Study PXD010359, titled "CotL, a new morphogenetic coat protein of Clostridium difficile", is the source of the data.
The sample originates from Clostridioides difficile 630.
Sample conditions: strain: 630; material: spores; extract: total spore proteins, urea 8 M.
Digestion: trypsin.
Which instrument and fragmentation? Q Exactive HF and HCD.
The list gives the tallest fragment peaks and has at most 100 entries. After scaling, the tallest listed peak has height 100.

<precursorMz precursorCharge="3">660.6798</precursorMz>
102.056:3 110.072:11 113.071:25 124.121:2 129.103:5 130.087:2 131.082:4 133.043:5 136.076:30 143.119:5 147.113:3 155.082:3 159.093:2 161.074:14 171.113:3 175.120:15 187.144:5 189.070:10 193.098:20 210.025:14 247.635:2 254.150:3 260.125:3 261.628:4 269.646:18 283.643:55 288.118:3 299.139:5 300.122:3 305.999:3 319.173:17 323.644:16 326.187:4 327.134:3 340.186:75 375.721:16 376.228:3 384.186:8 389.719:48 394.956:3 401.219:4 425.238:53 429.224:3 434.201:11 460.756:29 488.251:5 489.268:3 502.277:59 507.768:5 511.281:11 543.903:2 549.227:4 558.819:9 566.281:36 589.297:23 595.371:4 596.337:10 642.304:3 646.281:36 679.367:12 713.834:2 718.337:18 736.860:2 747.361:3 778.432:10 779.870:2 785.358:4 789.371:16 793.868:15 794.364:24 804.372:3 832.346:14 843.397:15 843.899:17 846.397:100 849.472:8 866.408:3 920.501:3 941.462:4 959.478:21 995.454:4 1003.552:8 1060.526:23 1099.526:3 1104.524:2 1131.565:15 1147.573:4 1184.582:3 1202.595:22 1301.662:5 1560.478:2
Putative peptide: RGNTHLVAATLGAETSPER (confidence 0.99)
PTMs: none
Elemental formula: C82H138N28O29
Mass error: -0.4 ppm
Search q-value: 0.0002
Protein: serine-type D-Ala-D-Ala carboxypeptidase (dacF, Q18BF4)
Stretches of unproven order: R1-T4, P17-E18
Peak identities:
* 102.056 = Imm-E
* 110.072 = Imm-H
* 143.119 = internal VA-CO
* 171.113 = internal VA
* 175.120 = y1
* 283.643 = b5 2+
* 340.186 = b6 2+
* 384.186 = y3-NH3
* 389.719 = b7 2+
* 401.219 = y3
* 425.238 = b8 2+
* 429.224 = b4
* 460.756 = b9 2+
* 488.251 = y4
* 502.277 = b10-H2O 2+
* 511.281 = b10 2+
* 558.819 = b11-H2O 2+
* 566.281 = b5
* 589.297 = y5
* 596.337 = b12 2+
* 679.367 = b6
* 718.337 = y6
* 778.432 = b7
* 789.371 = y7
* 846.397 = y8
* 849.472 = b8
* 920.501 = b9
* 941.462 = y9-H2O
* 959.478 = y9
* 1003.552 = b10-H2O
* 1060.526 = y10
* 1131.565 = y11
* 1184.582 = y12-H2O
* 1202.595 = y12
* 1301.662 = y13